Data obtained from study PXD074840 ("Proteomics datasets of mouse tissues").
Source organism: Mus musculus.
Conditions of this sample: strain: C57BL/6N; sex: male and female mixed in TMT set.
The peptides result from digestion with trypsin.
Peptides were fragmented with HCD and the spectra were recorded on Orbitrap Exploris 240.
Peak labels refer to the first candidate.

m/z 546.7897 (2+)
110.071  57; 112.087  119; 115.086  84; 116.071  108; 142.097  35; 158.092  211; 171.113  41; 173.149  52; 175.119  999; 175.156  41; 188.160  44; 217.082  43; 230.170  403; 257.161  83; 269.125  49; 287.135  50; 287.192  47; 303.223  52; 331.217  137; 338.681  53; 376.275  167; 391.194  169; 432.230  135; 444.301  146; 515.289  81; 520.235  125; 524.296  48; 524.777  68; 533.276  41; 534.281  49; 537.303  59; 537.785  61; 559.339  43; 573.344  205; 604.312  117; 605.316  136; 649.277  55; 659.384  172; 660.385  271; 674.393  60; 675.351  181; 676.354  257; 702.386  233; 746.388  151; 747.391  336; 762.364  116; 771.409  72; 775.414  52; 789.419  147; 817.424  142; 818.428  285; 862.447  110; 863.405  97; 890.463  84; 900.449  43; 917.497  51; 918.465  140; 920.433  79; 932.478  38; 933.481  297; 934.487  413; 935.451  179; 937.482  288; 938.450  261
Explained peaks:
* 175.119 = y1
* 391.194 = y3
* 520.235 = y4
* 649.277 = y5
* 762.364 = y6
* 331.217 = b1
* 444.301 = b2
* 573.344 = b3
* 702.386 = b4
* 789.419 = b5
* 918.465 = b6
* 158.092 = y1-NH3
* 287.135 = y2-NH3
* 771.409 = b5-H2O
* 900.449 = b6-H2O
* 303.223 = a1
* 674.393 = a4
* 890.463 = a6
* 537.785 = prec-H2O++
* 112.087 = imm R-NH3
* 230.170 = cleaved tag
Shortlist: {"[+229.1629]-TIEESER": "99%"}
Modifications: a TMT 6/10/11-plex tag on the N-terminus; Elemental formula: C42[13C]4H78N11[15N]O18; Theoretical neutral mass: 1091.5662 Da; Precursor mass error: -1.2 ppm; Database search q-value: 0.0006; Residues the ladder does not order: none
Probably mixed in: [+229.1629]-SDTAAAAVR/2 at m/z 545.81, with b2 432.230, b3 533.276, b4 604.312, y7 659.384, b5 675.351, b6 746.388, b7 817.424